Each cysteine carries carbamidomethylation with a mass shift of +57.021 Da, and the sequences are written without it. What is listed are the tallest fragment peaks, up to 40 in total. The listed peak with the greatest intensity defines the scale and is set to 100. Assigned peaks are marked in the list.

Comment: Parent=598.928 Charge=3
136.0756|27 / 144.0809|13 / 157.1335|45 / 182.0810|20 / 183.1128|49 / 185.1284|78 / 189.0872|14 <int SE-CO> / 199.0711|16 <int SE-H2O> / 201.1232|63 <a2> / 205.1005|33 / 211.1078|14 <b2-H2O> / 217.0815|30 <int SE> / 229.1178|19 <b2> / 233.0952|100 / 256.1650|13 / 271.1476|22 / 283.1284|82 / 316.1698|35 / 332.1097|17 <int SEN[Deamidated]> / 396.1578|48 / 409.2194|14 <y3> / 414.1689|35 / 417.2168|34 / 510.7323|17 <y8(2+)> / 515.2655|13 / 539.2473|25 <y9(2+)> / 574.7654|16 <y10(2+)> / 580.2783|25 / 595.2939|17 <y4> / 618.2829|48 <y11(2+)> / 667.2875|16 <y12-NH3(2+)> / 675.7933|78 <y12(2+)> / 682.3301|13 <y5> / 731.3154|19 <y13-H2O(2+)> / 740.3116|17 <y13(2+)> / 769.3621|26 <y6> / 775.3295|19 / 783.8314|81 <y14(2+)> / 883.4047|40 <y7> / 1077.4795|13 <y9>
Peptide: EVSEN[Deamidated]SAGHNSSWFSR 0.99
PTMs: deamidation on N5
Formula: C75H107N23O29
Calculated monoisotopic mass: 1793.7605 Da
Backbone bonds with an ion: 12 of 15
Protein match: Cas scaffolding protein family member 4 (CASS4, Q9NQ75)
Position in protein: 371-386
Residues the ladder does not order: E1-V2, F14-R16

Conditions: Organism: Homo sapiens. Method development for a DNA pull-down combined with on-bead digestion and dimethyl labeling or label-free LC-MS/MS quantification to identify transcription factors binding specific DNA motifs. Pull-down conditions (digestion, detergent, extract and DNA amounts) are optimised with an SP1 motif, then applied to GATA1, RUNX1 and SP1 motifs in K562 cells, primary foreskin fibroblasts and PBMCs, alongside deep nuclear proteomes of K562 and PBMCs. Sample details: material: peripheral blood mononuclear cell nuclear extract; treatment: none (nuclear proteome); extract: nuclear extract, FASP digest; method: label-free, SAX fractionation; fraction: SAX pH 5. Digest: trypsin. Fragmentation | HCD.